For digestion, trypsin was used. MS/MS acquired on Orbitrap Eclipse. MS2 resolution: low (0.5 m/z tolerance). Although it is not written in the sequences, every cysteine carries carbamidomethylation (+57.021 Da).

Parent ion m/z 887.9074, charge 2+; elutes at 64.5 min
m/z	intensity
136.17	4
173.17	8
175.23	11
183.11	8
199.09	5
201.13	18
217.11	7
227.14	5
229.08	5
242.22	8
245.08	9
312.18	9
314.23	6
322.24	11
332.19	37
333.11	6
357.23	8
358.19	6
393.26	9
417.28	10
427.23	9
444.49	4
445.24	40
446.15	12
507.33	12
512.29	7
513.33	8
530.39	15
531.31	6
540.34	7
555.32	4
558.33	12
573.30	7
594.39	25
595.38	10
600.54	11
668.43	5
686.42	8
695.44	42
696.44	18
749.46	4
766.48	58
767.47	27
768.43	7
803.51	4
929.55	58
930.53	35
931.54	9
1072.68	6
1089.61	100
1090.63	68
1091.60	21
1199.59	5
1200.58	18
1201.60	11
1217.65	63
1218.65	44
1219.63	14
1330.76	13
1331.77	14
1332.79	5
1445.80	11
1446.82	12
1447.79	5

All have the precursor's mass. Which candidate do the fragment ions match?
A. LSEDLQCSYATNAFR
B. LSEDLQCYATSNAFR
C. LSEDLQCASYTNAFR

B
Matched ions (b and y): 13 for A, 16 for B and 13 for C.

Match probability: 99%
Ions assigned: 175.23 [y1]; 322.24 [y2]; 393.26 [y3]; 507.33 [y4]; 594.39 [y5]; 695.44 [y6]; 766.48 [y7]; 929.55 [y8]; 1089.61 [y9]; 1217.65 [y10]; 1330.76 [y11]; 1445.80 [y12]; 201.13 [b2]; 445.24 [b4]; 558.33 [b5]; 686.42 [b6]; 749.46 [y7-NH3]; 1072.68 [y9-NH3]; 1199.59 [y10-H2O]; 1200.58 [y10-NH3]; 600.54 [y10-H2O^2+]; 183.11 [b2-H2O]; 312.18 [b3-H2O]; 427.23 [b4-H2O]; 540.34 [b5-H2O]; 668.43 [b6-H2O]; 173.17 [a2]; 417.28 [a4]; 530.39 [a5]; 136.17 [immonium Y]; 446.15 [b4 13C]; 595.38 [y5 13C]; 696.44 [y6 13C]; 767.47 [y7 13C]; 930.53 [y8 13C]; 1090.63 [y9 13C]; 1201.60 [y10-NH3 13C]; 1218.65 [y10 13C]; 1446.82 [y12 13C]